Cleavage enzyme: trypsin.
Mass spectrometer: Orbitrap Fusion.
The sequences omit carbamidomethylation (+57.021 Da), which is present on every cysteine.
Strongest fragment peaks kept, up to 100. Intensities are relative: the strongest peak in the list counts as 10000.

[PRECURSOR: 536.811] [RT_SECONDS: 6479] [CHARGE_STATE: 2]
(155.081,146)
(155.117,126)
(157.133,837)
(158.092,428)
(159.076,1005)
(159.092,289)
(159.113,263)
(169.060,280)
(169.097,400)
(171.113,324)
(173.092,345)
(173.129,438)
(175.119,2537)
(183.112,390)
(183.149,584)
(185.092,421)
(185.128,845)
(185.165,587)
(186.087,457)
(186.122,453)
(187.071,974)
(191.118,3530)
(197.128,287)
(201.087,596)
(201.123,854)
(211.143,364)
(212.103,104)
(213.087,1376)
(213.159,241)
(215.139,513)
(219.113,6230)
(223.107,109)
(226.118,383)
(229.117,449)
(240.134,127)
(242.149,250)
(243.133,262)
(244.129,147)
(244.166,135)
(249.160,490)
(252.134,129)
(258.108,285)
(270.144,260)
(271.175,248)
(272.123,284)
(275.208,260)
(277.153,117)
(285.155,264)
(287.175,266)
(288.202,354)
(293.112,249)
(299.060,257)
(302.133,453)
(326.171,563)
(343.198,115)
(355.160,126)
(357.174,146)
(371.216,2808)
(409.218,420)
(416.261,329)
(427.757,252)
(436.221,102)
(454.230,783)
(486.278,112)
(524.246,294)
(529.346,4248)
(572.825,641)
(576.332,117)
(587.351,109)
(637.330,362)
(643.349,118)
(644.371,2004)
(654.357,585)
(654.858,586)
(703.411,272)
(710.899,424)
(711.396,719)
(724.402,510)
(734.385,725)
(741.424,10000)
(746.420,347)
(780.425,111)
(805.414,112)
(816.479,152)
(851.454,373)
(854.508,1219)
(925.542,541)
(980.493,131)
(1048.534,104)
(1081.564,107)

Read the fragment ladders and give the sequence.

The precursor at m/z 536.811 with charge 2+ has a neutral mass of 1071.607 Da.

Reading from the C-terminal end, the y series starts at water plus a proton (19.018):
y1 175.119: +156.101 = R
y2 288.202: +113.083 = L/I
y3 416.261: +128.059 = Q
y4 529.346: +113.085 = L/I
y5 644.371: +115.025 = D
y6 741.424: +97.053 = P
y7 854.508: +113.084 = L/I
y8 925.542: +71.034 = A
Remaining mass between the last y ion and MH+: 147.07 = F

The peptide matched here is FALPDLQIR; its mass is calculated as 1071.608 Da. The masses do not tell L from I, so that choice is not read from the ladders.

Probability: 99%
Marked peaks:
741.424  y(6)
219.113  b(2)
529.346  y(4)
191.118  a(2)
371.216  y(6)++
175.119  y(1)
644.371  y(5)
213.087  PD internal
854.508  y(7)
201.123  DL-CO internal
185.128  AL internal
157.133  AL-CO internal
454.230  PDLQ internal
183.149  LP-CO internal
326.171  LPD internal
925.542  y(8)
724.402  y(6)-NH3
229.117  DL internal
158.092  y(1)-NH3
185.092  PD-CO internal
211.143  LP internal
288.202  y(2)
416.261  y(3)
427.757  y(7)++
242.149  LQ internal
271.175  y(2)-NH3
357.174  DLQ internal